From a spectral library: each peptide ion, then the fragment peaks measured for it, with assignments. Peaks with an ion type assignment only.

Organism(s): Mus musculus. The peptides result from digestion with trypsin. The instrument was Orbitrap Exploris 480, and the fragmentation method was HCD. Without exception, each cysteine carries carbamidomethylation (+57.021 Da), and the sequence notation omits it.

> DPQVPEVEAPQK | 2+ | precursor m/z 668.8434
897.468 | 100 <y8>
341.146 | 29 <b3>
372.224 | 16 <y3>
440.214 | 16 <b4>
996.529 | 8 <y9>
226.119 | 8 <int PQ>
443.265 | 7 <y4>
449.239 | 7 <y8²⁺>
412.219 | 6 <a4>
323.136 | 6 <b3-H2O>
213.087 | 5 <b2>
526.256 | 5 <int PEVEA>
879.457 | 5 <y8-H2O>
185.093 | 4 <a2>
129.103 | 4 <y1-H2O>
200.139 | 4 <int QV-CO>
572.296 | 3 <y5>
671.377 | 3 <y6>
227.101 | 3 <int PE>
1124.599 | 2 <y10>
195.077 | 2 <b2-H2O>
228.135 | 2 <int QV>
800.416 | 2 <y7>
611.333 | 2 <y11²⁺>
880.427 | 1 <y8-NH3>
455.215 | 1 <int PEVE>
325.190 | 1 <int PQV>
423.192 | 1 <b4-NH3>
422.205 | 1 <b4-H2O>
147.112 | 1 <y1>
Posterior probability: 99%

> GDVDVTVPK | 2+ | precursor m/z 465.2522
244.166 | 100 <y2>
658.377 | 62 <y6>
543.350 | 23 <y5>
187.108 | 22 <int DV-CO>
173.056 | 19 <b2>
215.103 | 19 <int DV>
757.445 | 18 <y7>
444.282 | 15 <y4>
145.061 | 11 <a2>
147.113 | 10 <y1>
226.155 | 10 <y2-H2O>
298.139 | 10 <int DVT-H2O>
129.102 | 10 <y1-H2O>
316.152 | 8 <int DVT>
387.151 | 8 <b4>
272.124 | 7 <b3>
343.235 | 7 <y3>
415.221 | 4 <int VDVT>
369.137 | 4 <b4-H2O>
201.124 | 3 <int VT>
379.226 | 3 <y7²⁺>
130.086 | 3 <y1-NH3>
569.257 | 3 <b6-H2O>
456.248 | 2 <p-H2O²⁺>
330.132 | 2 <int DVD>
314.171 | 2 <int VDV>
640.366 | 2 <y6-H2O>
173.128 | 2 <int VT-CO>
254.114 | 2 <b3-H2O>
197.128 | 1 <int VP>
Posterior probability: 98%